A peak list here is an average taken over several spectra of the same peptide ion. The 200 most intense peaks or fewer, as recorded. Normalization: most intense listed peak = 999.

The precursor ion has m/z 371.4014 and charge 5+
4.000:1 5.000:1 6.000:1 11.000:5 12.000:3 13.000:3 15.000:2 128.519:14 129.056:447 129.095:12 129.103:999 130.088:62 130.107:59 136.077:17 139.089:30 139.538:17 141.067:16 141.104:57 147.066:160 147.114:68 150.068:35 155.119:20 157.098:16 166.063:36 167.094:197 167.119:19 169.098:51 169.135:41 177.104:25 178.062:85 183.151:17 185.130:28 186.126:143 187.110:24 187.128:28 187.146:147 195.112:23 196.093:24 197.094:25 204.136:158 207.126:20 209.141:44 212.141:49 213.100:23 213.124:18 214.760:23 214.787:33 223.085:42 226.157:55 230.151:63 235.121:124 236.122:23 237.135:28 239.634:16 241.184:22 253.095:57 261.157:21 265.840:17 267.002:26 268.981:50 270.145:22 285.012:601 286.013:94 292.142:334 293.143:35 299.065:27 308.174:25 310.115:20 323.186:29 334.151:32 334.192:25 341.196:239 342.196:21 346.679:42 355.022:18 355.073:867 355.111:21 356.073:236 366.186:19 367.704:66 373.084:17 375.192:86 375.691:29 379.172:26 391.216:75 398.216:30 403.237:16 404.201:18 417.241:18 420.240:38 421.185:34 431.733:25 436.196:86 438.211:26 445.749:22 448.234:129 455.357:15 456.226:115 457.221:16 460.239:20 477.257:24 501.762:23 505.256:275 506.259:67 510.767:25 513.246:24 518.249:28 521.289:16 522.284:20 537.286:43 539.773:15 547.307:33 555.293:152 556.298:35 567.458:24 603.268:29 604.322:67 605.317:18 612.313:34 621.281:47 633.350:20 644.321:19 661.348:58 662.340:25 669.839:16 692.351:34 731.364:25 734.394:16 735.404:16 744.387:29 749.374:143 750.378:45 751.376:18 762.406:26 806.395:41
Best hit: TKPH(cam)VNVGTIGHVDHGK (80%) / (cam)-TKPHVNVGTIGHVDHGK (15%)
These differ only in where the modification sits.
Interpreted peaks for the leading candidate: 147.114 y1, 204.136 y2, 341.196 y3, 456.226 y4, 555.293 y5, 692.351 y6, 346.679 y6(2+), 749.374 y7, 375.192 y7(2+), 431.733 y8(2+), 510.767 y10(2+), 230.151 b2, 521.289 b4, 734.394 b6, 367.704 b6(2+), 417.241 b7(2+), 445.749 b8(2+), 129.103 y1-18, 130.088 y1-17, 186.126 y2-18, 187.110 y2-17, 323.186 y3-18, 438.211 y4-18, 537.286 y5-18, 731.364 y7-18, 366.186 y7-18(2+), 501.762 y10-18(2+), 212.141 b2-18, 213.124 b2-17, 130.107 y1-18 iso1, 187.128 y2-18 iso1, 342.196 y3 iso1, 375.691 y7(2+) iso1, 457.221 y4 iso1, 556.298 y5 iso1, 750.378 y7 iso1, 751.376 y7 iso2

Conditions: The sample was taken from Escherichia coli. MS2 fragmentation method: HCD.